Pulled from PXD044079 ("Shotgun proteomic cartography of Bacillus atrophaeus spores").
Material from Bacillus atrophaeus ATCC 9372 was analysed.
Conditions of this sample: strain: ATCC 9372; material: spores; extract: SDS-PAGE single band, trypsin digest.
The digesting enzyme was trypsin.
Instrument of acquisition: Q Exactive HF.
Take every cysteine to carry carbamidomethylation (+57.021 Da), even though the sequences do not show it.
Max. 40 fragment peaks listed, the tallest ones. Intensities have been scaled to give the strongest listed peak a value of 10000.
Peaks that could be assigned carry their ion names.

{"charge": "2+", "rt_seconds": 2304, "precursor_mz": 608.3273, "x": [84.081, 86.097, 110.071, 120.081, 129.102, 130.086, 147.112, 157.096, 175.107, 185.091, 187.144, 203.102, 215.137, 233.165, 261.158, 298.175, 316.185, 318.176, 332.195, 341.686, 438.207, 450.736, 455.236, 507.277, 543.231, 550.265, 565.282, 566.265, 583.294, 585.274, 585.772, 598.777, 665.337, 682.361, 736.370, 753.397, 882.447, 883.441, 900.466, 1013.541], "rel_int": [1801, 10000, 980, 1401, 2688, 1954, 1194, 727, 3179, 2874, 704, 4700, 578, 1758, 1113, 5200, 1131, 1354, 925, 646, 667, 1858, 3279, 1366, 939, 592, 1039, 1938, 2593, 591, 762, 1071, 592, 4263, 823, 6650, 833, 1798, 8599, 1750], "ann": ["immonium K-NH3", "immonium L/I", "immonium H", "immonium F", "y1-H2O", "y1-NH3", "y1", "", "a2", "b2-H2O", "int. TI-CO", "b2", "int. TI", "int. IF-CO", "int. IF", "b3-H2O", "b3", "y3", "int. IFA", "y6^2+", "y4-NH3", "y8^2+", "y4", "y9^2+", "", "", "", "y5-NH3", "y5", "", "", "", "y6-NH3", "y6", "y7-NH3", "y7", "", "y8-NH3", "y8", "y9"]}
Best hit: TTIFAVQHNGK [very high, 99%]
Calculated monoisotopic mass: 1214.6408 Da | Precursor mass error: -0.6 ppm | Matched intensity: 92% | Source protein: ATP-dependent protease subunit HslV (hslV, A0ABM5LWG7) | Protein's organism: Bacillus atrophaeus | Precursor neutral mass: 1214.640 Da | Cleavage: one end was not made by the enzyme